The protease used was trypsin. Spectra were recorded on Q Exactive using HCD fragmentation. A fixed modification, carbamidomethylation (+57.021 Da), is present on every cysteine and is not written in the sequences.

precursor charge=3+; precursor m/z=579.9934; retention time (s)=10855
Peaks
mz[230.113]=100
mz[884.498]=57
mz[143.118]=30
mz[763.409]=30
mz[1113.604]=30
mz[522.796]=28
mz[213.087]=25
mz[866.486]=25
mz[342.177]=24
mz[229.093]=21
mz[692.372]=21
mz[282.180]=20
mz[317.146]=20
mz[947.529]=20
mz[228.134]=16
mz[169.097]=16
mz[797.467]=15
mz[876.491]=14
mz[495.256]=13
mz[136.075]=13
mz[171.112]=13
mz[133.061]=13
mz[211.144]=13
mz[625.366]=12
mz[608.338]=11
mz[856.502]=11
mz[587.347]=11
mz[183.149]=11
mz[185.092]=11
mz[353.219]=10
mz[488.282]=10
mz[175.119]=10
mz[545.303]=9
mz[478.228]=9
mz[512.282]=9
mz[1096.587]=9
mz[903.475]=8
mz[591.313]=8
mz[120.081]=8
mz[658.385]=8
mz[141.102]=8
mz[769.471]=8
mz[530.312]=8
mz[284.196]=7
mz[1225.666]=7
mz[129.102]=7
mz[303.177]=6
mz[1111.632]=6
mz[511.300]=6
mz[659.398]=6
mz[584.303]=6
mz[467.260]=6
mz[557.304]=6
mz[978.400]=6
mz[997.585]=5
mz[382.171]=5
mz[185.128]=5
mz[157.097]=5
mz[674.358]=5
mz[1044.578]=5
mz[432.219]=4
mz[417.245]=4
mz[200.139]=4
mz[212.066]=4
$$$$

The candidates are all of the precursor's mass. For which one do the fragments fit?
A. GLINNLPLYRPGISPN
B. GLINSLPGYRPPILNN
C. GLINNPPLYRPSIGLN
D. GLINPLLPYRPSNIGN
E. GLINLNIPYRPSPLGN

Candidate A.

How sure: 99%
Marked peaks:
y1 +N 133.061
y2 +P 230.113
y3 +S 317.146
y6 +PGI 584.303
y8 +YR 903.475
y10 +PL 1113.604
y10 2+ 557.304
b2 +GL 171.112
b3 +I 284.196
b5 +NN 512.282
b6 +L 625.366
y2-NH3 213.087
y10-NH3 1096.587
b5-NH3 495.256
b6-NH3 608.338
a2 143.118
internal-INN 342.177
internal-PLYR 530.312
imm Y 136.075